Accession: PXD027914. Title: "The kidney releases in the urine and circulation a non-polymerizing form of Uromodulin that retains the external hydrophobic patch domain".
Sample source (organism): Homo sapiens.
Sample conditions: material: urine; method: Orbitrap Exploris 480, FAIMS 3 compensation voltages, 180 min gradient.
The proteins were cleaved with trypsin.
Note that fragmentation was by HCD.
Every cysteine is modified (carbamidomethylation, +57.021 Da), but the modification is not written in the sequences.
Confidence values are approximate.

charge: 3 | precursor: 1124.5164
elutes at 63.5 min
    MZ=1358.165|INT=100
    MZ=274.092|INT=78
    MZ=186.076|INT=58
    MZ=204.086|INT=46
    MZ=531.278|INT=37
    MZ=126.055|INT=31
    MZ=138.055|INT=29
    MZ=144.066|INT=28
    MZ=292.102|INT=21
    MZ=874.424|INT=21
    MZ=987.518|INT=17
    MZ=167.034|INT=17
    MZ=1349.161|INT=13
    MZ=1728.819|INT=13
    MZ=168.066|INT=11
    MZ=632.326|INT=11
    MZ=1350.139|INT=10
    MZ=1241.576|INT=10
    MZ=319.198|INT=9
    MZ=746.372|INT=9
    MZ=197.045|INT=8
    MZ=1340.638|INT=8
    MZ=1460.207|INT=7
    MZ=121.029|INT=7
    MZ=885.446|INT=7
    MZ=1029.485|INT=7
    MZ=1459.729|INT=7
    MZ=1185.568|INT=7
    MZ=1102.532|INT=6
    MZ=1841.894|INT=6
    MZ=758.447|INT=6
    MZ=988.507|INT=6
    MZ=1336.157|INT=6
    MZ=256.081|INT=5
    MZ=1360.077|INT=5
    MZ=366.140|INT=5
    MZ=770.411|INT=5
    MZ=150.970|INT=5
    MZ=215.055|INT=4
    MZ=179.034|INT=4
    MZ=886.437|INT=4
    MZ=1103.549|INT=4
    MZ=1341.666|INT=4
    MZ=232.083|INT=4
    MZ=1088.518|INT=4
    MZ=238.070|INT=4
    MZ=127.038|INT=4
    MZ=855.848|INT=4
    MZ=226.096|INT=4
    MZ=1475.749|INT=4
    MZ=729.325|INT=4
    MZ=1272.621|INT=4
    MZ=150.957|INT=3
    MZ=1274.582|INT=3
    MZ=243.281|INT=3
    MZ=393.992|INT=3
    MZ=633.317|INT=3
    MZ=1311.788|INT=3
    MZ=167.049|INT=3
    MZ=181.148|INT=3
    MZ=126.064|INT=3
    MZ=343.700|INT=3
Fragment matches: {"y3": 319.198, "y5": 531.278, "y6": 632.326, "y7": 746.372, "y9": 874.424, "y10": 987.518, "y11": 1102.532, "b8": 770.411, "b9": 885.446, "b11": 1029.485, "b13": 1241.576, "b14": 1340.638, "b18": 1728.819, "b19": 1841.894, "HexNAc fragment oxonium": 138.055, "HexNAc fragment oxonium": 144.066, "HexNAc-2H2O oxonium": 168.066, "HexNAc-H2O oxonium": 186.076, "HexNAc oxonium": 204.086, "NeuAc-H2O oxonium": 274.092, "NeuAc oxonium": 292.102, "HexHexNAc oxonium": 366.140, "Y0(2+)": 1358.165}
Call: ATSSPGLRDGSPDVTTADIGANTPDATK + O-linked sugar of composition HexNAc1Hex1NeuAc1 (+656.228 Da) (site open), probability 0.90